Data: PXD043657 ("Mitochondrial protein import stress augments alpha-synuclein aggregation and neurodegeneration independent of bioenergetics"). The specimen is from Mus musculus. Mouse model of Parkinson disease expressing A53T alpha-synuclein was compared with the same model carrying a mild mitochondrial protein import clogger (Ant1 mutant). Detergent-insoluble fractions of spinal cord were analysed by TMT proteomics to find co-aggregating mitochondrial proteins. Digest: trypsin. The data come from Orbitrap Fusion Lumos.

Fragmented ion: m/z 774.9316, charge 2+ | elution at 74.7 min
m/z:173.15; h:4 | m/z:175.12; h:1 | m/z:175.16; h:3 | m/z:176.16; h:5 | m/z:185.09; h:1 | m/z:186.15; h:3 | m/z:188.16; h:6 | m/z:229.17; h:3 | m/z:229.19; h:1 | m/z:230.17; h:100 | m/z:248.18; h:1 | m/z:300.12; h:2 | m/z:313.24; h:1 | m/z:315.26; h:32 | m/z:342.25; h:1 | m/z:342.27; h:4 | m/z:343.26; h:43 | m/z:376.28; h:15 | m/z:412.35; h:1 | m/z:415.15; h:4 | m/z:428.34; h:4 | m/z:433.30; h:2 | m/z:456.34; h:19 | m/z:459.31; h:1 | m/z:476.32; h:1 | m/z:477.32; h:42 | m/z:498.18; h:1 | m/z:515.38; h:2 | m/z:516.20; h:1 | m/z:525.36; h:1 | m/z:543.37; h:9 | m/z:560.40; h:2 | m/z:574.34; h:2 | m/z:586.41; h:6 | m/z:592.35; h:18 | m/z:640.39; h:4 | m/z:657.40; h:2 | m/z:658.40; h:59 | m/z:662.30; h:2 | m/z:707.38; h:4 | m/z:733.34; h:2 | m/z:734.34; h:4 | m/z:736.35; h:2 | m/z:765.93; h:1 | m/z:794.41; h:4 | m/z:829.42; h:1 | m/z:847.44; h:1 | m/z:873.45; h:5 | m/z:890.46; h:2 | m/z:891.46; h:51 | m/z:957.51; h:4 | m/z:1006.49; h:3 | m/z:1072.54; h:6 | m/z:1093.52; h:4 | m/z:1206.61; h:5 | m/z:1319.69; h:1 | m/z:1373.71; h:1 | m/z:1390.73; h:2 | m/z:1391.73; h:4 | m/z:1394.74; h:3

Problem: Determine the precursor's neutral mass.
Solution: The m/z less the proton mass (1.00728), all multiplied by 2, is 1547.849 Da.

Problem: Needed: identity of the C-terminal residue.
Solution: Lysine (K).

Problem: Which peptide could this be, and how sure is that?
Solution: [TMT6plex]-ILSDPSDDTK[TMT6plex]
Probability correct: 0.99

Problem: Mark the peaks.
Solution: 230.17 whole tag, 658.40 b4, 891.46 y6, 343.26 b1, 477.32 y2, 315.26 a1, 456.34 b2, 592.35 y3, 376.28 y1, 543.37 b3, 1072.54 b8, 873.45 y6-H2O, 1206.61 y9, 415.15 DPSD internal, 707.38 y4, 957.51 b7, 794.41 y5, 1093.52 y8, 428.34 a2, 640.39 b4-H2O, 1006.49 y7, 515.38 a3, 300.12 SDP internal, 574.34 y3-H2O, 516.20 PSDDT internal, 459.31 y2-H2O, 765.93 parent-H2O++, 525.36 b3-H2O, 185.09 PS internal

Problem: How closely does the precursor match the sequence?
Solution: That is an error of +2.5 ppm, since the calculated m/z is 774.9297.

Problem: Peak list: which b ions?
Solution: b1, b2, b3, b4, b7 and b8.

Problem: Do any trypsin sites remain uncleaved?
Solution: Missed cleavages: none.